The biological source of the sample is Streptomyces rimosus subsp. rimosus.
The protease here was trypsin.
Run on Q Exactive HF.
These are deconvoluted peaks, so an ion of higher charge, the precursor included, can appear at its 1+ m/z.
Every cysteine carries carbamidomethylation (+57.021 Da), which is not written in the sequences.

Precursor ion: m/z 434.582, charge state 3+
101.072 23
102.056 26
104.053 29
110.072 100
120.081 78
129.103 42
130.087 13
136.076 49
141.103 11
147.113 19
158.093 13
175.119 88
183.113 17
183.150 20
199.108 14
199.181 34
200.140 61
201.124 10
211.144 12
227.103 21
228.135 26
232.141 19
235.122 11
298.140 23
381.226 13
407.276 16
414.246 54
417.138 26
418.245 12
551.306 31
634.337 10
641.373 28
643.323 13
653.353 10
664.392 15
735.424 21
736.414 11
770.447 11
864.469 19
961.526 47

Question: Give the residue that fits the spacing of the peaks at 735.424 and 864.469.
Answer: Subtraction gives 129.045, which matches the residue mass of glutamate (E) (129.043).

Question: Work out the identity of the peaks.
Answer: 175.12 y1, 414.25 y4, 551.31 y5, 664.39 y6, 735.42 y7, 864.47 y8, 961.53 y9, 228.14 b2, 158.09 y1-NH3, 200.14 a2, 183.15 int. LP-CO, 199.11 int. PE-CO, 211.14 int. LP, 227.10 int. PE, 235.12 int. HP, 298.14 int. PEA, 102.06 Imm-E, 110.07 Imm-H

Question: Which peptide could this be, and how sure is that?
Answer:
1) NLLPEALHPAAR	0.99